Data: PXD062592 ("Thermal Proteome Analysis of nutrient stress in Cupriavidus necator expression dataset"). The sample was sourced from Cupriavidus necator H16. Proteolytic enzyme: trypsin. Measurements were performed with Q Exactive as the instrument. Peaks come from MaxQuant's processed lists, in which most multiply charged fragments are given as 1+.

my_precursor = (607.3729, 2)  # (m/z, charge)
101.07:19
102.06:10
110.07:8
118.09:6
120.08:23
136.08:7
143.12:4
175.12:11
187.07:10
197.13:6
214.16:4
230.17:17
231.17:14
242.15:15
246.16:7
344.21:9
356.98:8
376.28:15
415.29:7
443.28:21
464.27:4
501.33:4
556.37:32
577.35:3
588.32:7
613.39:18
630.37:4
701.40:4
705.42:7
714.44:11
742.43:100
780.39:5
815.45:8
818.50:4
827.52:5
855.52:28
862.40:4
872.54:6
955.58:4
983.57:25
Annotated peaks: y1 +V = 118.09; y2 +L = 231.17; b1 +[TMT6plex]-N = 344.21; b2 +V = 443.28; b3 +I = 556.37; b4 +G = 613.39; b5 +E = 742.43; b6 +L = 855.52; b7 +Q = 983.57; a2 = 415.29; a5 = 714.44; a6 = 827.52; a7 = 955.58; internal GE = 187.07; internal LQ-CO = 214.16; internal LQ = 242.15; imm Q = 101.07; imm E = 102.06; tag ion = 230.17
Assignment: [TMT6plex]-NVIGELQLV [0.99]
Formula: C52[13C]4H97N12[15N]O16; Calculated monoisotopic mass: 1212.7281 Da; Precursor mass error: +2.6 ppm; Share of listed intensity explained: 70%; Backbone bonds with an ion: 8 of 8; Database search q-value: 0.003; Protein's organism: Cupriavidus necator; Precursor neutral mass: 1212.731 Da; Specificity: one end was not made by the enzyme